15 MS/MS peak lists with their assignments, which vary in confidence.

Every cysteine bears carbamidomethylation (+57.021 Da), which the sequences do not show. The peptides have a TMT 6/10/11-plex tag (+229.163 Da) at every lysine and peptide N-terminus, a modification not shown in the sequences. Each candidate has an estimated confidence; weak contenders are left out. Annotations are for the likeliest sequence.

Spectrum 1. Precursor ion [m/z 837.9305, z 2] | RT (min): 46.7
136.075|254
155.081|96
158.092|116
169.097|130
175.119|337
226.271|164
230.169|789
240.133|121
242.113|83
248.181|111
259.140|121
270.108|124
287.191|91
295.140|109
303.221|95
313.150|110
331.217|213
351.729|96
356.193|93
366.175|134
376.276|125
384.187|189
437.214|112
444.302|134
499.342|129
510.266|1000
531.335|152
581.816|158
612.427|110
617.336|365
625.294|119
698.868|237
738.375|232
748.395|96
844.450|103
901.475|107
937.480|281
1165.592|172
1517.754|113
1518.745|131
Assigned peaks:
175.119,y1 +R
510.266,y4 +YAT
625.294,y5 +N[+0.9840]
738.375,y6 +L
331.217,b1 +T
444.302,b2 +L
531.335,b3 +S
937.480,b7
1165.592,b9 +LN[+0.9840]
158.092,y1-NH3
259.140,y2-NH3
303.221,a1
136.075,imm Y
230.169,whole tag
Sequence: TLSFGSDLN[+0.9840]YATR
Reliability: 99%
Modified residues: deamidation on N9; Taxon: Homo sapiens

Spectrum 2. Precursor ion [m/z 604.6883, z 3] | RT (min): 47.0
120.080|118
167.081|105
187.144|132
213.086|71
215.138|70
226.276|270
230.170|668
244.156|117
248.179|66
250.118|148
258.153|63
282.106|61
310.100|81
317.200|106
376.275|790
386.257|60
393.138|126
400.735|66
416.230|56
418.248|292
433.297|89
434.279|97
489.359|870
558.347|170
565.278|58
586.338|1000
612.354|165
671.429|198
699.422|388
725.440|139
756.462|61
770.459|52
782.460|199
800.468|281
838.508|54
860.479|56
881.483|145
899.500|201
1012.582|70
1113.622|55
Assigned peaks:
376.275,y1 +K
489.359,y2 +I
770.459,y5 +S[-18.0106]PD
899.500,y6 +E
1012.582,y7 +L
1113.622,y8 +T
317.200,b1 +S
418.248,b2 +T
586.338,b4 +PA
699.422,b5 +I
800.468,b6 +T
881.483,y6-H2O
782.460,b6-H2O
558.347,a4
671.429,a5
167.081,S[-18.0106]P internal
187.144,IT-CO internal
213.086,PD internal
215.138,IT internal
282.106,S[-18.0106]PD internal
230.170,whole tag
Sequence: STPAITLES[-18.0106]PDIK
Reliability: 55%
Could also be: STPAITLESPD[-18.0106]IK (confidence 25%)
Too few site-determining ions to place the modification firmly.
Taxon: Homo sapiens

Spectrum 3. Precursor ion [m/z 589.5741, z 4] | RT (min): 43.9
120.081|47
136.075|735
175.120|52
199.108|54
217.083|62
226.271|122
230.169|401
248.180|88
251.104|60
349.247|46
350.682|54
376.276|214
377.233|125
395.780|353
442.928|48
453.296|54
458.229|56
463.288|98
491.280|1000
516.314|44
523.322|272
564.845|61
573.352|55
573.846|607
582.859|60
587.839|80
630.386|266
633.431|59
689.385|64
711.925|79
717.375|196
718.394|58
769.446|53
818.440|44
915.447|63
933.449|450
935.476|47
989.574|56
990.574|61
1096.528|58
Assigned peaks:
376.276,y1 +K
395.780,y3 2+ +GK
453.296,y4 2+ +D
523.322,y6 2+ +GT[-18.0106]
573.846,y7 2+ +T
630.386,y8 2+ +L
711.925,y9 2+ +Y
769.446,y10 2+ +D
377.233,b1 +F
491.280,b2 +N
717.375,b4 +PE
818.440,b5 +T
933.449,b6 +D
1096.528,b7 +Y
564.845,y7-H2O 2+
915.447,b6-H2O
349.247,a1
463.288,a2
217.083,TD internal
120.081,imm F
136.075,imm Y
230.169,whole tag
Sequence: FNPETDYLTGT[-18.0106]DGKK
Reliability: 80%
Could also be: FNPETDYLTGTD[-18.0106]GKK (confidence 5%)
Too few site-determining ions to place the modification firmly.
Taxon: Homo sapiens

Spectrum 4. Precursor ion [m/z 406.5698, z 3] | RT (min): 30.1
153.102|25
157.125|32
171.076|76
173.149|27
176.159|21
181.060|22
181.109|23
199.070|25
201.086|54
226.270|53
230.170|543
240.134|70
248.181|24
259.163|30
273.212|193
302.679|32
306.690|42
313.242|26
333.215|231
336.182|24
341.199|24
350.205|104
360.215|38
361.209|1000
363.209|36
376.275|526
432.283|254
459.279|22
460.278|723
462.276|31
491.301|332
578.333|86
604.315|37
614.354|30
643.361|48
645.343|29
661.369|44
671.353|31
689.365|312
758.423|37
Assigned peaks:
376.275,y1 +K
491.301,y2 +D
578.333,y3 +S
661.369,y4 +T[-18.0106]
758.423,y5 +P
361.209,b1 +M
460.278,b2 +V
643.361,y4-H2O
333.215,a1
432.283,a2
171.076,T[-18.0106]S internal
230.170,whole tag
Sequence: MVPT[-18.0106]SDK
Reliability: 90%
Modified residues: dehydration on T4; Taxon: Homo sapiens

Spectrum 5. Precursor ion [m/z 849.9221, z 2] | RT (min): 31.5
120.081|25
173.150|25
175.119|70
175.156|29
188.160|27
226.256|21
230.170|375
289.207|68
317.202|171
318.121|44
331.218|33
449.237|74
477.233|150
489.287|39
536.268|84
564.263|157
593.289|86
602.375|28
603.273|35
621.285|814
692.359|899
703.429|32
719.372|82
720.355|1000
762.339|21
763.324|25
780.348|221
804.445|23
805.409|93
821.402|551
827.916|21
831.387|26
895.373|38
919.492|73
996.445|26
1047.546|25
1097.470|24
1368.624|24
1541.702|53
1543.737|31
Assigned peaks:
175.119,y1 +R
780.348,y6
895.373,y7 +N[+0.9840]
1097.470,y9 +TT
1368.624,y12 +GTL
331.218,b1 +T
489.287,b3 +GT
602.375,b4 +L
919.492,b7 +TTN[+0.9840]
1047.546,b8 +Q
318.121,y2-NH3
762.339,y6-H2O
763.324,y6-NH3
230.170,whole tag
Sequence: TGTLTTN[+0.9840]QMSVCR
Reliability: 90%
Modified residues: deamidation on N7

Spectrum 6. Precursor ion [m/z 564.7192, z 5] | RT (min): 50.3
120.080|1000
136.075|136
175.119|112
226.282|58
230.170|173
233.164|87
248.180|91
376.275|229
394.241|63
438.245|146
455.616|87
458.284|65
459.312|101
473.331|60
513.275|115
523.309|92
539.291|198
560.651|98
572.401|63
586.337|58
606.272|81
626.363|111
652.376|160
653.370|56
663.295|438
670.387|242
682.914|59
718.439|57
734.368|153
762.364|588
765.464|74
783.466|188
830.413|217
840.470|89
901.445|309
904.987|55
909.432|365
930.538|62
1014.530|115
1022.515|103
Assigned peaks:
376.275,y1 +K
523.309,y2 +M[+15.9949]
783.466,y4 +FL
394.241,b6 3+
682.914,b8 2+ +LA
455.616,b8 3+
718.439,b9 2+ +A
840.470,b11 2+ +ED
560.651,b11 3+
904.987,b12 2+ +E
459.312,y2-CH4SO
120.080,imm F
230.170,whole tag
Sequence: LVHDKELAAEDEQVFLM[+15.9949]K via the M+1 peak
Reliability: 80%

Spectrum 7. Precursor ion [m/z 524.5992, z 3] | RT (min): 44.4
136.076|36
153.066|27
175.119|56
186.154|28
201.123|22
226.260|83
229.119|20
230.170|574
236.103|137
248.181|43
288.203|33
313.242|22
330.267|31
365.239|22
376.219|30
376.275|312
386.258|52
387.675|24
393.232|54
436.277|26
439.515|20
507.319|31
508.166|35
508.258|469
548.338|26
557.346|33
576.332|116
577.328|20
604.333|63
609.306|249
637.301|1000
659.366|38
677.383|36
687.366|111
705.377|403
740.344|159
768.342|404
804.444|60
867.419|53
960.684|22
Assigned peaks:
376.275,y1 +K
507.319,y2 +M
576.332,y3 +S[-18.0106]
705.377,y4 +E
804.444,y5 +V
393.232,b1 +Y
508.258,b2 +D
637.301,b3 +E
768.342,b4 +M
687.366,y4-H2O
365.239,a1
609.306,a3
740.344,a4
201.123,VE-CO internal
229.119,VE internal
136.076,imm Y
230.170,whole tag
Sequence: YDEMVES[-18.0106]MK
Reliability: 80%
Could also be: YDEMVE[-18.0106]SMK (confidence 10%)
Too few site-determining ions to place the modification firmly.
Taxon: Homo sapiens

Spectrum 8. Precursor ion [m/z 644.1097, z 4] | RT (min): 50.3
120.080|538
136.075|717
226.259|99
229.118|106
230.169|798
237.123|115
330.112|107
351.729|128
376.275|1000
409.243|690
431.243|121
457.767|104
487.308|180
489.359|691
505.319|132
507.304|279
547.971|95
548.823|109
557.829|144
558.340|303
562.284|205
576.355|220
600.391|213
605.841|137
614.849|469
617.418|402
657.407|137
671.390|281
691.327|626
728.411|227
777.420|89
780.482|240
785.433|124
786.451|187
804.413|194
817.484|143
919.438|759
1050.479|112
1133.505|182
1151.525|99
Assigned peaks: none made
Sequence: not identified

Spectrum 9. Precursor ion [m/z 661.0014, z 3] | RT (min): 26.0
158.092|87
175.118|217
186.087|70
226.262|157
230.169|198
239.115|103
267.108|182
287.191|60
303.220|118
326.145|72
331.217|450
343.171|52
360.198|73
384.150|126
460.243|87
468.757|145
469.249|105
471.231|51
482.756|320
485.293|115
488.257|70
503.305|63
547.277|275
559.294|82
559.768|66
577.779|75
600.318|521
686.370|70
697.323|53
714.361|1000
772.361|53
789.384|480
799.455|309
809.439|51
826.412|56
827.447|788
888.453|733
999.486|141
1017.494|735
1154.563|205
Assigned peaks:
175.118,y1 +R
360.198,y3 +GQ
488.257,y4 +Q
559.294,y5 +A
789.384,y7 +ET
888.453,y8 +V
1017.494,y9 +E
1154.563,y10 +H
577.779,y10 2+
331.217,b1 +T
485.293,b3 +PG
600.318,b4 +N[+0.9840]
714.361,b5 +N
827.447,b6 +L
482.756,b7 2+ +H
547.277,b8 2+ +E
158.092,y1-NH3
343.171,y3-NH3
471.231,y4-NH3
772.361,y7-NH3
999.486,y9-H2O
809.439,b6-H2O
303.220,a1
686.370,a5
799.455,a6
186.087,QG internal
239.115,HE-CO internal
267.108,HE internal
384.150,PGN[+0.9840]N internal
230.169,whole tag
Sequence: TPGN[+0.9840]NLHEVETAQGQR
Reliability: 95%
Modified residues: deamidation on N4; Taxon: Homo sapiens

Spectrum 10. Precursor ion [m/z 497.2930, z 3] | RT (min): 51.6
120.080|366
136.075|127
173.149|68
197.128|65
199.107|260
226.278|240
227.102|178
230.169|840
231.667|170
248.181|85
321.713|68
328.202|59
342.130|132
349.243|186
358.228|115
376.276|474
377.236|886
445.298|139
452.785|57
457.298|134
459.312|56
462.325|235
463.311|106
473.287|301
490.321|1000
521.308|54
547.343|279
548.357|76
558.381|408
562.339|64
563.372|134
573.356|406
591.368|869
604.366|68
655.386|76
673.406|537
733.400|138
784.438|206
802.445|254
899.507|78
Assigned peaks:
376.276,y1 +K
445.298,y2 +S[-18.0106]
558.381,y3 +L
673.406,y4 +D
802.445,y5 +E
899.507,y6 +P
377.236,b1 +F
490.321,b2 +I
591.368,b3 +T
655.386,y4-H2O
328.202,y4-H2O 2+
784.438,y5-H2O
573.356,b3-H2O
349.243,a1
462.325,a2
563.372,a3
199.107,TP internal
227.102,PE internal
342.130,PED internal
120.080,imm F
230.169,whole tag
Sequence: FITPEDLS[-18.0106]K
Reliability: 85%
Modified residues: dehydration on S8; Taxon: Homo sapiens

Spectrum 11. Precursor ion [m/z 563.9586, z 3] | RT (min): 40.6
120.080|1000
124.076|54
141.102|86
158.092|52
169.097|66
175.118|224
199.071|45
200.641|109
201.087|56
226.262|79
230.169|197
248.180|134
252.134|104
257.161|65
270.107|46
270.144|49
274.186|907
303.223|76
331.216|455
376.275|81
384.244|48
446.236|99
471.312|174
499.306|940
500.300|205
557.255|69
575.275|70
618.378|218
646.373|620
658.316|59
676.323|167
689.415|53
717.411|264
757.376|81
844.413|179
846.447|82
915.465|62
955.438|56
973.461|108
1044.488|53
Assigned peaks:
175.118,y1 +R
274.186,y2 +V
446.236,y4 +GD
575.275,y5 +E
676.323,y6 +T
844.413,y8 +S[-18.0106]V
973.461,y9 +E
1044.488,y10 +A
331.216,b1 +T
499.306,b3 +PA
646.373,b4 +F
717.411,b5 +A
846.447,b6 +E
915.465,b7 +S[-18.0106]
158.092,y1-NH3
257.161,y2-NH3
658.316,y6-H2O
757.376,y7-H2O
955.438,y9-H2O
303.223,a1
471.312,a3
618.378,a4
689.415,a5
141.102,PA-CO internal
169.097,PA internal
199.071,ES[-18.0106] internal
201.087,AE internal
252.134,S[-18.0106]VT-H2O internal
270.107,AES[-18.0106] internal
270.144,S[-18.0106]VT internal
120.080,imm F
230.169,whole tag
Sequence: TPAFAES[-18.0106]VTEGDVR
Reliability: 65%
Could also be: TPAFAESVT[-18.0106]EGDVR (confidence 15%)
Too few site-determining ions to place the modification firmly.
Taxon: Homo sapiens

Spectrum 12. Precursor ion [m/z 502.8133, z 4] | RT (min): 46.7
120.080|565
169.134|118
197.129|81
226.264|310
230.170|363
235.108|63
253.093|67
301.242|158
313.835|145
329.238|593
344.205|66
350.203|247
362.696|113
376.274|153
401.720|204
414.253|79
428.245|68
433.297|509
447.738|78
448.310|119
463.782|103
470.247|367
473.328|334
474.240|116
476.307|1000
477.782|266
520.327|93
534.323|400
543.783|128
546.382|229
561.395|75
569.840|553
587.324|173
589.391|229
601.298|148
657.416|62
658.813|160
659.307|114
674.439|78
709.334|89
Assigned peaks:
376.274,y1 +K
433.297,y2 +G
546.382,y3 +L
674.439,y4 +Q
350.203,b4 2+
428.245,b6 2+ +GV
477.782,b7 2+ +V
534.323,b8 2+ +L
569.840,b9 2+ +A
657.416,y4-NH3
230.170,whole tag
Sequence: RTPN[+0.9840]GVVLAPVQLGK
Reliability: 95%
Modified residues: deamidation on N4; Taxon: Homo sapiens

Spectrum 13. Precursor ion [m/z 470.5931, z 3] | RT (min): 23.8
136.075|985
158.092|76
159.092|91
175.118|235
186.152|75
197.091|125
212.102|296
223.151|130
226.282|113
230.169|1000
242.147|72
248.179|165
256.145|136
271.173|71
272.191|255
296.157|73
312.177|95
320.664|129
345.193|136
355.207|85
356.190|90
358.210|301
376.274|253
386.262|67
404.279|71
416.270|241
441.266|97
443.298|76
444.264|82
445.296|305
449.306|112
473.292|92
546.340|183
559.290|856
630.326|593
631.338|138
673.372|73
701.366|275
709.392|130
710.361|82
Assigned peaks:
376.274,y1 +K
445.296,y2 +S[-18.0106]
223.151,y2 2+
546.340,y3 +T
355.207,y4 2+ +Y
345.193,b1 +D
444.264,b2 +V
559.290,b3 +D
630.326,b4 +A
701.366,b5 +A
416.270,a2
673.372,a5
136.075,imm Y
230.169,whole tag
Sequence: DVDAAYTS[-18.0106]K
Reliability: 85%
Modified residues: dehydration on S8; Taxon: Homo sapiens

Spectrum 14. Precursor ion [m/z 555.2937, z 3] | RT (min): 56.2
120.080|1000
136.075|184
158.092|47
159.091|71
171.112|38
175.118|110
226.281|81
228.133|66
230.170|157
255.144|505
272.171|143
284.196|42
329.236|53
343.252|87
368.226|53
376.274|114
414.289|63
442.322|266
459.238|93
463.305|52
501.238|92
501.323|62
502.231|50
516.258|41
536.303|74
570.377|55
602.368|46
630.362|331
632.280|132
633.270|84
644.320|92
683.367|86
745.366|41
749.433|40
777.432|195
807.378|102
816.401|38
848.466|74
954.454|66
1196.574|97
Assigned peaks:
175.118,y1 +R
501.238,y4 +NT[-18.0106]E
632.280,y5 +M
745.366,y6 +L
816.401,y7 +A
414.289,b2 +AL
501.323,b3 +S
630.362,b4 +E
777.432,b5 +F
848.466,b6 +A
158.092,y1-NH3
602.368,a4
749.433,a5
120.080,imm F
230.170,whole tag
Sequence: ALSEFAALMNT[-18.0106]ER
Reliability: 65%
Could also be: ALSEFAALMNTE[-18.0106]R (confidence 20%)
Too few site-determining ions to place the modification firmly.
Taxon: Homo sapiens

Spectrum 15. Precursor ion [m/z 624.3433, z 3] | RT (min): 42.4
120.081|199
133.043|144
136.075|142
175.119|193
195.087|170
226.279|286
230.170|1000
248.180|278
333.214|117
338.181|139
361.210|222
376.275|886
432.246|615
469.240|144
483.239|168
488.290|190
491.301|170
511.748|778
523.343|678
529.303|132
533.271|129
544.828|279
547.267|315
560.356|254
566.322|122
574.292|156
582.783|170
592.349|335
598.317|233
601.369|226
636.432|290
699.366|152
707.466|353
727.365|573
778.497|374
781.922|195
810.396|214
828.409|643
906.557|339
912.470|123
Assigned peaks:
376.275,y1 +K
523.343,y2 +F
636.432,y3 +I
707.466,y4 +A
778.497,y5 +A
906.557,y7 +GA
361.210,b1 +M
432.246,b2 +A
529.303,b3 +P
598.317,b4 +S[-18.0106]
727.365,b5 +E
828.409,b6 +T
483.239,b7 2+ +H
511.748,b8 2+ +G
547.267,b9 2+ +A
582.783,b10 2+ +A
810.396,b6-H2O
333.214,a1
699.366,a5
195.087,HG internal
120.081,imm F
230.170,whole tag
Sequence: MAPS[-18.0106]ETHGAAAIFK
Reliability: 65%
Could also be: MAPSE[-18.0106]THGAAAIFK (confidence 15%); MAPSET[-18.0106]HGAAAIFK (confidence 10%)
Too few site-determining ions to place the modification firmly.
Taxon: Homo sapiens

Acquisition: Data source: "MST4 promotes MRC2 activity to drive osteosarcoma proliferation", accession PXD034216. The sample comes from Homo sapiens. The sample: strain: SaOS-2; material: osteosarcoma cells; tmt mix: MST4 overexpression and empty vector control, three replicates each. The enzyme used for digestion was trypsin. For these measurements the instrument was Orbitrap Fusion and fragmentation was done by HCD.